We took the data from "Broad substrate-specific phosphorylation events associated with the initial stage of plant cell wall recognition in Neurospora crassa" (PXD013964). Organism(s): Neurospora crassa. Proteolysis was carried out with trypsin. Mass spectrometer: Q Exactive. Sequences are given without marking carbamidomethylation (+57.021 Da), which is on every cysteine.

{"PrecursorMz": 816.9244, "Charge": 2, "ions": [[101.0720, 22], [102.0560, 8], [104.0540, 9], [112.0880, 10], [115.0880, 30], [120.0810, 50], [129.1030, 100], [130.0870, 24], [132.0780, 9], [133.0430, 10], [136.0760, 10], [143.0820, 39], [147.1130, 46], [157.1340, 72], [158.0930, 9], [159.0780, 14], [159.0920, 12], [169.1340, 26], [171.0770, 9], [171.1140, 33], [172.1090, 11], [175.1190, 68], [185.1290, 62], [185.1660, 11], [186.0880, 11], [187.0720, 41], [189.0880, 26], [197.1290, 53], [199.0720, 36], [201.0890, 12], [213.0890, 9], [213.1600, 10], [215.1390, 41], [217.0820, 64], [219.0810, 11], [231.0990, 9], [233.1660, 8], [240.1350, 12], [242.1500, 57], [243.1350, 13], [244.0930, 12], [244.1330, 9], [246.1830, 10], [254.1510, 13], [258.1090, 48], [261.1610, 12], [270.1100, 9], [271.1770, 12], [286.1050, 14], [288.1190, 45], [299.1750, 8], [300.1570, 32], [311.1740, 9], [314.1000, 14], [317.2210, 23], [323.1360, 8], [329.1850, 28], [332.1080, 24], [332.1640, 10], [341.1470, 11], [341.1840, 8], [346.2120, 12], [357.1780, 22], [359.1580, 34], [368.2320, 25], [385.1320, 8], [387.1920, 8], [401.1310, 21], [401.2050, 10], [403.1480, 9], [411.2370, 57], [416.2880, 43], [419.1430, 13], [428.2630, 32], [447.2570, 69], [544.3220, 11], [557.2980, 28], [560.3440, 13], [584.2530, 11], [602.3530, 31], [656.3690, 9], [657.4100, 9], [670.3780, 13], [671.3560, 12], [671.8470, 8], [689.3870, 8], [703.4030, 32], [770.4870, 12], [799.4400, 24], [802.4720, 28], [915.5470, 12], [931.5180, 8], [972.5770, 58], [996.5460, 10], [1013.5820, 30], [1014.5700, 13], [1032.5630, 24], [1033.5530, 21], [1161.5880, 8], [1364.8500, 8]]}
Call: ALTDAETELEITQAK (confidence 98%)
Elemental formula: C69H117N17O28; Theoretical neutral mass: 1631.8254 Da; Bonds covered: 11 of 14; Organism: Neurospora crassa; Observed mass: 1631.834 Da
Fragment ions:
147.1130,y1
346.2120,y3
447.2570,y4
560.3440,y5
689.3870,y6
802.4720,y7
931.5180,y8
1032.5630,y9
1161.5880,y10
185.1290,b2
401.2050,b4
129.1030,y1-H2O
130.0870,y1-NH3
329.1850,y3-NH3
1014.5700,y9-H2O
157.1340,a2
101.0720,Q immonium
102.0560,E immonium